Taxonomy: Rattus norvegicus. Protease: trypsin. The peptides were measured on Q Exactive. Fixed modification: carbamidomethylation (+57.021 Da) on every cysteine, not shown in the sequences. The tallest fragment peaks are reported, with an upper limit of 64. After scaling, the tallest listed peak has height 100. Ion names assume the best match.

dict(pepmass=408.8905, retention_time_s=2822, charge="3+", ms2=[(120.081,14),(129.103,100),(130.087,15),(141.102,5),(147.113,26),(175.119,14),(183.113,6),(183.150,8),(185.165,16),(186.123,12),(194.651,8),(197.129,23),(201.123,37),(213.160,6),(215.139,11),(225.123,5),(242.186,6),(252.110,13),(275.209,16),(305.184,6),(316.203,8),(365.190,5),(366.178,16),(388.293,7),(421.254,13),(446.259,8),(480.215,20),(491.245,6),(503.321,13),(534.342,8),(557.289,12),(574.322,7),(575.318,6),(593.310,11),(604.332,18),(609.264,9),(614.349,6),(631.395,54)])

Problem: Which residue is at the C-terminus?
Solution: Lysine [K].

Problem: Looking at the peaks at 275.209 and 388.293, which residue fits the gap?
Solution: gap=113.084; residue=leucine or isoleucine (L/I); residue mass=113.084

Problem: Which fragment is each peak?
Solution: y(1)-H2O = 129.103 | y(1)-NH3 = 130.087 | y(1) = 147.113 | y(3)^2 = 194.651 | a(2) = 201.123 | y(2) = 275.209 | b(3) = 366.178 | y(3) = 388.293 | y(4) = 503.321 | b(5) = 593.310 | y(5)-H2O = 614.349

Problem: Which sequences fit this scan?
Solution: DIHNLEDIKK
Confidence: 0.99
Alternatives: nothing close

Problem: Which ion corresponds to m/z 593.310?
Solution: Ion b(5) is the peak at m/z 593.310: the first 5 residues (DIHNL), charge 1+.

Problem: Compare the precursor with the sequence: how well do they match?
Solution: The error is -1.1 ppm relative to the theoretical m/z of 408.8909.